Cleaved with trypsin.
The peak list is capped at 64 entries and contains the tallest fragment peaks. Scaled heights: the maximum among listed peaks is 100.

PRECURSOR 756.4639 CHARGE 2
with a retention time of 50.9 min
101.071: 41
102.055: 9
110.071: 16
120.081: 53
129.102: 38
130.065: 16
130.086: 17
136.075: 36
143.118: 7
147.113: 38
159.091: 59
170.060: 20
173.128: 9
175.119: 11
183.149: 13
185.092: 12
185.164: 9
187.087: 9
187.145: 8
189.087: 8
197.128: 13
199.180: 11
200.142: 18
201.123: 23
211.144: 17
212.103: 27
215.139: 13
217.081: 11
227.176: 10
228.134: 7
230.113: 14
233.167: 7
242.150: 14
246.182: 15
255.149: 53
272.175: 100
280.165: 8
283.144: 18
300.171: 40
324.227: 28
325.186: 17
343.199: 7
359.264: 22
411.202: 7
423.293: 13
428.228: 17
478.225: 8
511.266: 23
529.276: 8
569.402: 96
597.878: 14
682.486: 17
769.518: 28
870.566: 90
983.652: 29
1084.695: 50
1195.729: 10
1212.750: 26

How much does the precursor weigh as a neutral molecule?
1510.913 Da, which is the difference m/z − 1.00728 multiplied by 2.

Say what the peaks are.
147.113 is y1 +K | 246.182 is y2 +V | 359.264 is y3 +L | 569.402 is y5 +PI | 682.486 is y6 +L | 769.518 is y7 +S | 870.566 is y8 +T | 983.652 is y9 +I | 1084.695 is y10 +T | 1212.750 is y11 +Q | 300.171 is b2 +WL | 428.228 is b3 +Q | 529.276 is b4 +T | 129.102 is y1-H2O | 130.086 is y1-NH3 | 1195.729 is y11-NH3 | 597.878 is y11-H2O²⁺ | 411.202 is b3-NH3 | 511.266 is b4-H2O | 272.175 is a2 | 173.128 is int(SL-CO) | 183.149 is int(LP-CO) | 187.145 is int(TI-CO) | 189.087 is int(TS) | 197.128 is int(TI-H2O) | 199.180 is int(IL-CO) | 201.123 is int(SL) | 211.144 is int(LP) | 212.103 is int(QT-H2O) | 215.139 is int(TI) | 227.176 is int(IL) | 230.113 is int(QT) | 242.150 is int(LQ) | 324.227 is int(LPI) | 325.186 is int(LQT-H2O) | 343.199 is int(LQT) | 423.293 is int(PILV) | 101.071 is Q immonium | 159.091 is W immonium

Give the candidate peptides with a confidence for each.
WLQTITSLPILVK 0.90; alternatively WLQTITSLPIIVK 0.10
The sequence fits with Ile and with Leu.

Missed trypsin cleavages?
Missed sites: 0.

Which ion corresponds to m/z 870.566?
That's y8 at m/z 870.566, in other words the last 8 residues (TSLPILVK), charge 1+.

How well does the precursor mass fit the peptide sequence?
Taking 756.4634 as the calculated m/z, the error equals +0.6 ppm.